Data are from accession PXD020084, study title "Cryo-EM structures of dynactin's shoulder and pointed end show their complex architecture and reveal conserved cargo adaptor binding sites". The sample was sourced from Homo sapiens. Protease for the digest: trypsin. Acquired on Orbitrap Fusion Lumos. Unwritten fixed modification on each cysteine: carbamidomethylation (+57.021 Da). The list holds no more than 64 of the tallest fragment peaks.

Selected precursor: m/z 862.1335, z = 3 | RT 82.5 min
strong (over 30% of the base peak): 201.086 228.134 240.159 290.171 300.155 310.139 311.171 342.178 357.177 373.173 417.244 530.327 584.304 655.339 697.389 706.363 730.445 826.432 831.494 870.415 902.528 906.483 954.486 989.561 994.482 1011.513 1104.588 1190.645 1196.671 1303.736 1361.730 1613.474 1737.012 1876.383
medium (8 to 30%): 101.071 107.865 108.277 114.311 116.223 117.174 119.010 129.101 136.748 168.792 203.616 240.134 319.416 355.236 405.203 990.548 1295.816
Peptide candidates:
  AEVQNLGGELIVSGLDSATSLIQAAK (strong, 90%)
Modified residues: none
Elemental formula: C111H190N30O40
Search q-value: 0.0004
Precursor neutral mass: 2583.379 Da
Peak identities: 417.24 = y4, 530.33 = y5, 730.45 = y7, 831.49 = y8, 902.53 = y9, 989.56 = y10, 1104.59 = y11, 1361.73 = y14, 201.09 = b2, 300.16 = b3, 655.34 = b6, 1011.51 = b10, 129.10 = y1-H2O, 994.48 = b10-NH3, 228.13 = internal LGG, 342.18 = internal VQN, 355.24 = internal LIQ, 357.18 = internal EVQ, 373.17 = internal SGLD, 101.07 = Imm-Q